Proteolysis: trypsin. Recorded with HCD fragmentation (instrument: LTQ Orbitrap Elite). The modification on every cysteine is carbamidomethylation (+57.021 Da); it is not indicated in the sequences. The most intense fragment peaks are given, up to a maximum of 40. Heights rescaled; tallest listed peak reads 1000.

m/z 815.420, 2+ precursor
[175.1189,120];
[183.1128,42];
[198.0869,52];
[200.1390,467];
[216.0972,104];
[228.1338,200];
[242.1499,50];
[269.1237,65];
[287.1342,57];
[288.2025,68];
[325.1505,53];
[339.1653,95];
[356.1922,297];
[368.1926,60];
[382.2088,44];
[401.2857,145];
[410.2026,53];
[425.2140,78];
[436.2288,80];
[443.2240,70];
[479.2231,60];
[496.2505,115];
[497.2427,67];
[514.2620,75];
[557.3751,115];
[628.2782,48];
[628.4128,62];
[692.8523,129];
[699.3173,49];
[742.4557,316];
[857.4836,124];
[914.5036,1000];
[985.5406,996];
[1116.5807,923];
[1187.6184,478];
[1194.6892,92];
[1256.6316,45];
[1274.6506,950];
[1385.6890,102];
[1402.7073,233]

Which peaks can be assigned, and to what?
| m/z | ion |
|---|---|
| 175.12 | y1+ |
| 198.09 | QS-H2O internal |
| 200.14 | a2+ |
| 216.10 | QS internal |
| 228.13 | b2+ |
| 242.15 | LQ internal |
| 269.12 | QSA-H2O internal |
| 287.13 | QSA internal |
| 288.20 | y2+ |
| 339.17 | b3-NH3+ |
| 356.19 | b3+ |
| 401.29 | y3+ |
| 425.21 | b4-H2O+ |
| 443.22 | b4+ |
| 496.25 | b5-H2O+ |
| 514.26 | b5+ |
| 557.38 | y5+ |
| 628.28 | b6-NH3+ |
| 628.41 | y6+ |
| 692.85 | y14-H2O++ |
| 699.32 | b7-NH3+ |
| 742.46 | y7+ |
| 857.48 | y8+ |
| 914.50 | y9+ |
| 985.54 | y10+ |
| 1116.58 | y11+ |
| 1187.62 | y12+ |
| 1256.63 | y13-H2O+ |
| 1274.65 | y13+ |
| 1385.69 | y14-NH3+ |
| 1402.71 | y14+ |

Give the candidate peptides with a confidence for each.
NLQSAMAGDNAGVLLR (0.99)

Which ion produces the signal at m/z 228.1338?
At m/z 228.1338: b2+, corresponding to the first 2 residues (NL), charge 1+.